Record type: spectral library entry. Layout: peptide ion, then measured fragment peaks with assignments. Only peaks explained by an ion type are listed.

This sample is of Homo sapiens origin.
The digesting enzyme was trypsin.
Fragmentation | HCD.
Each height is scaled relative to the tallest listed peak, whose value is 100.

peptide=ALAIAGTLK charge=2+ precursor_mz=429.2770
129.103;24 y1-H2O,130.086;11 y1-NH3,147.113;23 y1,157.134;100 a2,185.129;57 b2,201.123;4 y4-NH3(2+)
230.114;4 int(AGT),256.165;15 b3,260.198;17 y2,343.199;4 int(IAGT),418.265;10 y4,489.303;32 y5
602.389;25 y6,655.413;6 y7-H2O,673.426;67 y7
Confidence: 99%